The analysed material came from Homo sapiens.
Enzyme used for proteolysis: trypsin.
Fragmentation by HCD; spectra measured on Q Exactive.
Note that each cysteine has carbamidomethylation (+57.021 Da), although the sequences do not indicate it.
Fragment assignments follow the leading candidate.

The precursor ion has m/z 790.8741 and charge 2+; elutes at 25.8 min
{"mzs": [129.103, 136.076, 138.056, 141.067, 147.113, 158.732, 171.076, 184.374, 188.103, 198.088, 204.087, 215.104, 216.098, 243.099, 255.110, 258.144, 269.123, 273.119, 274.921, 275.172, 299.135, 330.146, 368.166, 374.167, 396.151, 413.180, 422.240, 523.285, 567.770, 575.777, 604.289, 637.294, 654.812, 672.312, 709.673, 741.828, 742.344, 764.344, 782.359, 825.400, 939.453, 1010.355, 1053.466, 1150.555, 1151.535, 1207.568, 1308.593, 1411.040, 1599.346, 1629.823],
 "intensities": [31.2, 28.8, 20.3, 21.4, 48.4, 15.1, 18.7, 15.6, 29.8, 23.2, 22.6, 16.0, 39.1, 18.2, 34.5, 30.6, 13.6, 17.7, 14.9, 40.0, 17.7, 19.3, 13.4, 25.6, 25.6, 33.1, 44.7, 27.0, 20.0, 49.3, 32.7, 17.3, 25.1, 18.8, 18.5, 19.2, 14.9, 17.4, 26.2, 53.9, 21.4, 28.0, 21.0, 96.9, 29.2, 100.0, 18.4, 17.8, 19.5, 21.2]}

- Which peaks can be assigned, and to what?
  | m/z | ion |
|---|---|
| 147.11 | y1 +K |
| 275.17 | y2 +Q |
| 422.24 | y3 +F |
| 523.29 | y4 +T |
| 939.45 | y8 |
| 1150.56 | y10 +PN |
| 575.78 | y10++ |
| 1207.57 | y11 +G |
| 604.29 | y11++ |
| 654.81 | y12++ +T |
| 273.12 | b3 +GTN |
| 374.17 | b4 +T |
| 129.10 | y1-H2O |
| 258.14 | y2-NH3 |
| 141.07 | b2-H2O |
| 255.11 | b3-H2O |
| 413.18 | b5-H2O |
| 782.36 | parent-NH3++ |
| 188.10 | TN-CO internal |
| 198.09 | TN-H2O internal |
| 216.10 | TN internal |
| 269.12 | GPN internal |

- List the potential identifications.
  1) GTNTGPNNSNTTFQK (99%)

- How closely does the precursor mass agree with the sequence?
  The calculated m/z equals 790.8686; accordingly, the error equals +6.9 ppm.

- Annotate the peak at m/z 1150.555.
  m/z 1150.555, ion y10, the last 10 residues (PNNSNTTFQK), charge 1+.